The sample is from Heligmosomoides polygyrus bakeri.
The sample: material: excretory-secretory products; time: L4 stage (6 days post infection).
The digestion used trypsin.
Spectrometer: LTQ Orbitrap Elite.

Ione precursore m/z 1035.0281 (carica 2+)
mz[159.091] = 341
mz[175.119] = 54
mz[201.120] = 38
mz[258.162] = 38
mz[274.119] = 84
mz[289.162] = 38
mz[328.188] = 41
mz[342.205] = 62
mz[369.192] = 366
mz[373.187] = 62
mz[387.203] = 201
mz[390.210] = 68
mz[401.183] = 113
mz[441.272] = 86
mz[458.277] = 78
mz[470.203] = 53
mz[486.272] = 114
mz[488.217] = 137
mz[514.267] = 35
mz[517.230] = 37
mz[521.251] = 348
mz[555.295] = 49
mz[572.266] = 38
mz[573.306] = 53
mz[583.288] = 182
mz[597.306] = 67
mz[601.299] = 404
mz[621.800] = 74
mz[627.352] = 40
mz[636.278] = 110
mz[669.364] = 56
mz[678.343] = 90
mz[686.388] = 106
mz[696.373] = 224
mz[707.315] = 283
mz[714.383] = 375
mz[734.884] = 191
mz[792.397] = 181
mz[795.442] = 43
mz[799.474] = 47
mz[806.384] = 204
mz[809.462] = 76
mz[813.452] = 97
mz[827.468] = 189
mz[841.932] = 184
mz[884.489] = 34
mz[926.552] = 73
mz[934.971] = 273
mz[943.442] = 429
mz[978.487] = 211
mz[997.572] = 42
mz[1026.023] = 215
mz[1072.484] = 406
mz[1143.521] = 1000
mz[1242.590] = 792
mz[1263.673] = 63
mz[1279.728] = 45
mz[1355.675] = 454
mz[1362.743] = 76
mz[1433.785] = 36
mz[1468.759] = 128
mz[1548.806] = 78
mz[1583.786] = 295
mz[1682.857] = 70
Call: ISWVDLLVAEHVADMTNR (high)
Modified residues: none
Formula: C91H145N25O28S
Calculated monoisotopic mass: 2068.0412 Da
Matched intensity: 94%
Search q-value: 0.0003
Observed mass: 2068.042 Da
Explained peaks:
y1: 175.119
y2: 289.162
y3: 390.210
y4: 521.251
y5: 636.278
y6: 707.315
y7: 806.384
y8: 943.442
y9: 1072.484
y10: 1143.521
y10++: 572.266
y11: 1242.590
y11++: 621.800
y12: 1355.675
y12++: 678.343
y13: 1468.759
y13++: 734.884
y14: 1583.786
y14++: 792.397
y15: 1682.857
y15++: 841.932
y16++: 934.971
y17++: 978.487
b3: 387.203
b4: 486.272
b5: 601.299
b6: 714.383
b7: 827.468
b9: 997.572
b11: 1263.673
b12: 1362.743
b13: 1433.785
b14: 1548.806
y3-NH3: 373.187
b3-H2O: 369.192
b5-H2O: 583.288
b6-H2O: 696.373
b7-H2O: 809.462
a4: 458.277
a5: 573.306
a6: 686.388
a7: 799.474
prec-H2O++: 1026.023
internal SW: 274.119
internal VDL: 328.188
internal DLL: 342.205
internal WVD: 401.183
internal VDLL: 441.272
internal SWVD: 488.217
internal WVDL: 514.267
imm(W): 159.091